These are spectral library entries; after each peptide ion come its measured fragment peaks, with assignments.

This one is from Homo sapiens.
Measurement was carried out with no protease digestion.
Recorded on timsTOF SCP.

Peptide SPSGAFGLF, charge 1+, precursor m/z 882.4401
mz 276.1360; ab 5; label internal-GAF
mz 311.1380; ab 6; label b4-H2O
mz 313.1550; ab 5; label internal-PSGA
mz 318.1850; ab 4; label y3-H2O
mz 329.1540; ab 4
mz 372.1910; ab 10; label a5
mz 382.1730; ab 10; label b5-H2O
mz 400.1840; ab 43; label b5
mz 418.2460; ab 6
mz 420.1910; ab 4
mz 432.2250; ab 7
mz 442.2250; ab 4
mz 446.2460; ab 11
mz 457.2070; ab 6
mz 460.2200; ab 6; label internal-PSGAF
mz 468.2500; ab 4
mz 483.2640; ab 13; label y4
mz 502.2320; ab 5
mz 505.2780; ab 7
mz 512.2260; ab 4
mz 515.2570; ab 7
mz 519.2570; ab 33; label a6
mz 529.2410; ab 20; label b6-H2O
mz 533.2720; ab 11
mz 547.2540; ab 48; label b6
mz 558.2700; ab 4
mz 570.2830; ab 6
mz 576.2820; ab 7; label a7
mz 586.2640; ab 24; label b7-H2O
mz 602.3340; ab 8
mz 604.2750; ab 66; label b7
mz 611.3190; ab 7; label y6
mz 630.3270; ab 6
mz 681.3410; ab 4
mz 689.3650; ab 49; label a8
mz 699.3490; ab 29; label b8-H2O
mz 717.3600; ab 100; label b8
mz 795.4090; ab 15; label y8
mz 864.4290; ab 14; label prec-H2O
mz 866.4410; ab 7
Posterior probability: 99%

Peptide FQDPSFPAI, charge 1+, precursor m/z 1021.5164
mz 276.1340; ab 5; label b2
mz 282.1110; ab 6
mz 300.1930; ab 21; label y3
mz 316.1680; ab 5; label internal-FPA
mz 332.1670; ab 5; label internal-PSF
mz 374.1380; ab 6
mz 378.1830; ab 6
mz 391.1650; ab 18; label b3
mz 411.1670; ab 8
mz 419.1960; ab 7
mz 429.1840; ab 18
mz 447.1970; ab 6
mz 447.2620; ab 22; label y4
mz 451.2340; ab 8
mz 479.2300; ab 9
mz 488.2210; ab 5; label b4
mz 493.2090; ab 15
mz 500.2550; ab 6; label internal-PSFPA
mz 513.2500; ab 4
mz 538.2270; ab 10
mz 549.2680; ab 5
mz 557.2400; ab 16; label b5-H2O
mz 569.3210; ab 9
mz 575.2480; ab 23; label b5
mz 590.2610; ab 5
mz 594.2520; ab 6
mz 607.2840; ab 4
mz 613.3380; ab 6; label y6-H2O
mz 615.2790; ab 5
mz 631.3440; ab 46; label y6
mz 635.2550; ab 5
mz 676.3130; ab 12
mz 678.3050; ab 7
mz 694.3220; ab 23; label a6
mz 704.3090; ab 47; label b6-H2O
mz 722.3170; ab 100; label b6
mz 746.3710; ab 13; label y7
mz 819.3720; ab 11; label b7
mz 872.3820; ab 4; label b8-H2O
mz 891.4120; ab 5
Posterior probability: 99%

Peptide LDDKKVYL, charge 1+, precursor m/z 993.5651
mz 253.1680; ab 3
mz 324.1570; ab 3
mz 344.1480; ab 5; label b3
mz 372.2320; ab 5; label internal-DKK
mz 391.2200; ab 4
mz 455.2470; ab 3
mz 472.2530; ab 5; label b4
mz 474.3030; ab 4
mz 477.3290; ab 5
mz 489.2680; ab 6
mz 494.3150; ab 4
mz 516.2830; ab 4
mz 522.3390; ab 3; label y4
mz 523.3350; ab 10
mz 525.2960; ab 4
mz 537.3380; ab 6
mz 582.3210; ab 4; label b5-H2O
mz 600.3350; ab 37; label b5
mz 634.3610; ab 8
mz 655.3900; ab 4
mz 659.2890; ab 3
mz 671.4100; ab 15; label a6
mz 681.3910; ab 13; label b6-H2O
mz 687.2240; ab 4
mz 699.4040; ab 100; label b6
mz 735.4300; ab 3
mz 763.4010; ab 9
mz 765.4710; ab 5; label y6
mz 835.5050; ab 4
mz 844.4620; ab 5; label b7-H2O
mz 852.1140; ab 5
mz 862.4680; ab 22; label b7
mz 863.4830; ab 8; label y7-NH3
mz 877.4620; ab 3
mz 879.4670; ab 3
mz 880.4880; ab 7; label y7
mz 963.5490; ab 5
mz 964.6010; ab 6
mz 967.6170; ab 5
mz 975.5170; ab 3; label prec-H2O
Posterior probability: 99%

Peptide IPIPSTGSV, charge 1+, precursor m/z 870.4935
mz 284.1380; ab 2
mz 298.1770; ab 3; label internal-IPS
mz 430.1990; ab 6; label internal-PSTGS
mz 478.2700; ab 3
mz 484.2710; ab 3
mz 497.1620; ab 2
mz 508.3170; ab 7; label b5
mz 521.2320; ab 2
mz 529.2660; ab 2; label y6-H2O
mz 530.2700; ab 5
mz 542.2630; ab 2
mz 547.2730; ab 100; label y6
mz 555.2500; ab 3
mz 573.3360; ab 3
mz 584.3170; ab 4
mz 593.3510; ab 2
mz 608.1950; ab 2
mz 610.3660; ab 3
mz 624.2060; ab 3
mz 636.2620; ab 3
mz 660.3550; ab 7; label y7
mz 666.3890; ab 5; label b7
mz 671.2840; ab 2
mz 681.1820; ab 2
mz 698.3250; ab 2
mz 712.3110; ab 2
mz 723.4030; ab 2
mz 728.3690; ab 2
mz 741.4130; ab 2
mz 749.3690; ab 3
mz 753.4200; ab 11; label b8
mz 757.4230; ab 15; label y8
mz 758.3560; ab 2
mz 771.4220; ab 5
mz 806.3810; ab 3
mz 827.4190; ab 2
mz 842.4160; ab 6
mz 852.4470; ab 8
mz 872.2620; ab 3
mz 872.3550; ab 2
Posterior probability: 99%

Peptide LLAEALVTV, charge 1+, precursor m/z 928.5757
mz 272.1320; ab 6
mz 314.1760; ab 11; label internal-LAE
mz 367.2290; ab 6
mz 385.2120; ab 31; label internal-LAEA
mz 399.2600; ab 5; label a4
mz 409.2480; ab 6; label b4-H2O
mz 411.3010; ab 6
mz 413.2480; ab 9; label internal-EALV
mz 427.2570; ab 21; label b4
mz 453.2750; ab 13
mz 470.2990; ab 13; label a5
mz 480.3000; ab 6
mz 484.2780; ab 21
mz 496.2730; ab 9
mz 498.2930; ab 69; label b5
mz 510.3660; ab 6
mz 526.3190; ab 9
mz 540.3010; ab 9
mz 552.3460; ab 7
mz 554.3310; ab 6
mz 566.3570; ab 11
mz 569.3690; ab 13
mz 573.2810; ab 6
mz 583.3810; ab 30; label a6
mz 585.3270; ab 7
mz 597.3610; ab 41
mz 599.3430; ab 10
mz 611.3800; ab 60; label b6
mz 639.4100; ab 7
mz 665.4270; ab 10
mz 682.4450; ab 6; label a7
mz 683.4440; ab 17
mz 693.4120; ab 5
mz 694.4100; ab 11
mz 710.4500; ab 23; label b7
mz 712.4290; ab 6
mz 793.4820; ab 11; label b8-H2O
mz 799.4380; ab 5
mz 811.4930; ab 7; label b8
mz 930.4930; ab 100
Posterior probability: 99%

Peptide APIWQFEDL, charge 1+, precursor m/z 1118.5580
mz 298.1190; ab 10
mz 397.2280; ab 16; label internal-PIW
mz 420.2130; ab 12
mz 429.2270; ab 14
mz 440.2670; ab 20; label a4
mz 443.1550; ab 10
mz 453.2780; ab 14
mz 462.2160; ab 16; label internal-WQF
mz 468.2620; ab 39; label b4
mz 474.3000; ab 12
mz 503.2710; ab 10
mz 524.2580; ab 10
mz 525.2810; ab 50; label internal-PIWQ
mz 534.2270; ab 18
mz 555.2450; ab 24
mz 563.2580; ab 11
mz 568.3270; ab 23; label a5
mz 583.2770; ab 16
mz 591.2550; ab 31; label internal-WQFE
mz 596.3190; ab 100; label b5
mz 601.3090; ab 14
mz 630.2860; ab 34
mz 634.2900; ab 15; label y5-NH3
mz 640.3130; ab 11
mz 652.2880; ab 16
mz 663.2850; ab 17
mz 672.3650; ab 10; label internal-PIWQF
mz 680.3510; ab 12
mz 683.3240; ab 12
mz 699.3710; ab 10
mz 706.2880; ab 22
mz 715.3940; ab 30; label a6
mz 717.2540; ab 10
mz 743.3830; ab 50; label b6
mz 827.4150; ab 11
mz 837.3840; ab 23; label y6
mz 872.4530; ab 32; label b7
mz 987.4710; ab 18; label b8
mz 1047.5370; ab 14; label y8
mz 1101.5000; ab 23; label prec-NH3
Posterior probability: 99%